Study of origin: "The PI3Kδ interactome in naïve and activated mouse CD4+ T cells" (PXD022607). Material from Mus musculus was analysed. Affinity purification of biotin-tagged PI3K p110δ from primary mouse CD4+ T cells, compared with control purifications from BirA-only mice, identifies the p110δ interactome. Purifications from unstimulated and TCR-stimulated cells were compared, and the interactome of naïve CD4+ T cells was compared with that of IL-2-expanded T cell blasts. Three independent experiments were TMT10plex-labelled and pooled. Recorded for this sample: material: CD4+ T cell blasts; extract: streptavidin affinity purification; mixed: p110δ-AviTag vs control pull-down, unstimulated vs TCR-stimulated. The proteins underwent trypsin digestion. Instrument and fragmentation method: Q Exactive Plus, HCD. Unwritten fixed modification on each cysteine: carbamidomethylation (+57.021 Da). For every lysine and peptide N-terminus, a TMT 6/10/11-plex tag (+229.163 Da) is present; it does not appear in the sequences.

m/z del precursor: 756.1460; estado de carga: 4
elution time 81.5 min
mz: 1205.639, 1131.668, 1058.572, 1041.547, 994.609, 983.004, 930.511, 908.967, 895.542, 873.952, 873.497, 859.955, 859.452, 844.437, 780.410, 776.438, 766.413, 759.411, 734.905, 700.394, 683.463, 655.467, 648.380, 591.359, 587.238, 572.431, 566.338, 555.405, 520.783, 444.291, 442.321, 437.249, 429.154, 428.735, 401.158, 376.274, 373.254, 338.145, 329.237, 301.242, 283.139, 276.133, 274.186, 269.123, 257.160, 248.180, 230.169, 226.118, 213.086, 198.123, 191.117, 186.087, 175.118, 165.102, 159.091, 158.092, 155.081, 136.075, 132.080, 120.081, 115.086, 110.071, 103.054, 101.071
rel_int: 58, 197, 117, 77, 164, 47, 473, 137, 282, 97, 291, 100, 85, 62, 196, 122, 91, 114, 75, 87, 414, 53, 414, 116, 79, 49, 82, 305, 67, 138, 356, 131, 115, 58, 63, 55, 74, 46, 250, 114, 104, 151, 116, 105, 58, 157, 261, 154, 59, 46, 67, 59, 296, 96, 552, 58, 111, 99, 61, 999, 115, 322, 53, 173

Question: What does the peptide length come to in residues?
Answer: A total of 25 residues.

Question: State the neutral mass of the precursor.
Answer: Applying (m/z − 1.00728) × 4 yields 3020.555 Da.

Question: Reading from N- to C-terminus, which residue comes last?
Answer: Arginine, symbol R.

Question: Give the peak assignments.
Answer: 101.07 = Imm-Q | 110.07 = Imm-H | 120.08 = Imm-F | 155.08 = PG internal | 158.09 = y1-NH3 | 159.09 = Imm-W | 175.12 = y1 | 186.09 = QG internal | 198.12 = QP-CO internal | 213.09 = PD internal | 226.12 = QP internal | 230.17 = cleaved tag | 257.16 = y2-NH3 | 269.12 = PGN internal | 274.19 = y2 | 276.13 = FQ internal | 283.14 = QGP internal | 301.24 = a1 | 329.24 = b1 | 373.25 = y3 | 428.74 = y8-NH3^2 | 429.15 = PGNC internal | 437.25 = y8^2 | 442.32 = b2 | 444.29 = y4 | 555.41 = b3 | 566.34 = b8^2 | 591.36 = y5 | 648.38 = y6 | 655.47 = a4 | 683.46 = b4 | 700.39 = b11^2 | 759.41 = y7-NH3 | 776.44 = y7 | 780.41 = b12^2 | 873.50 = y8 | 895.54 = b6 | 908.97 = b14^2 | 930.51 = y9 | 994.61 = b7 | 1041.55 = y10-NH3 | 1058.57 = y10 | 1131.67 = b8 | 1205.64 = y11

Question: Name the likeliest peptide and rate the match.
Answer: {"VILQPDVHPGNCWAFQGPQGFAVVR": "very high"}

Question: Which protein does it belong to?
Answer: SUN domain-containing protein 2 (Sun2, Q8BJS4), residues 604 to 628; it is shared, with other genes numbering 1.

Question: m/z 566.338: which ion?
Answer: Peak at m/z 566.338, assigned b8^2: the first 8 residues (VILQPDVH), charge 2+.